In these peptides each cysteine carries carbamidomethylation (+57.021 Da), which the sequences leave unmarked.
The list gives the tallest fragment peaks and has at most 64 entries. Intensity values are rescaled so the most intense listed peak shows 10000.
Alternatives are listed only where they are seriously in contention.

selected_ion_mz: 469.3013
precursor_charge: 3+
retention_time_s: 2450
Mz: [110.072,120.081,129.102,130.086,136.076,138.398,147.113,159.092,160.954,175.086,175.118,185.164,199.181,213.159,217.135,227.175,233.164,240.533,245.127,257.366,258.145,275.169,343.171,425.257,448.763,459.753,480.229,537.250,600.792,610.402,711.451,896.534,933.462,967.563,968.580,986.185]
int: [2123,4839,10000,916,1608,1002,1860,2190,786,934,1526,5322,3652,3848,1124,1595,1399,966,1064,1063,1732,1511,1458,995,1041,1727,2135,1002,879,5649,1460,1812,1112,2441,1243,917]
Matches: {"LVIIAANTPPLRK": 0.99}
Formula: C65H116N18O16; Calculated mass: 1404.8817 Da; Matched intensity: 44%; Backbone bonds with an ion: 6 of 12; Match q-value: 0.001; From protein: Ribosomal protein eL8/eL30/eS12/Gadd45 domain-containing protein (ASPBRDRAFT_186548, A0A1L9U6N6); Taxon: Aspergillus brasiliensis; Measured neutral mass: 1404.882 Da; Order taken from the database: L1-V2, A6-N7, P9-R12
Explained peaks: y1-H2O (129.10), y1-NH3 (130.09), y1 (147.11), a2 (185.16), b2 (213.16), y5 (610.40), y6 (711.45), y8 (896.53), y9 (967.56)

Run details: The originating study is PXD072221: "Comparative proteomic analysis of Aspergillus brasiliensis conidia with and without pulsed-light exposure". Source organism: Aspergillus brasiliensis CBS 101740. Experimental condition: strain: CBS 101740; material: conidia; treatment: untreated control; dose: 0 J/cm2. The proteins were cleaved with trypsin. The data come from Q Exactive HF.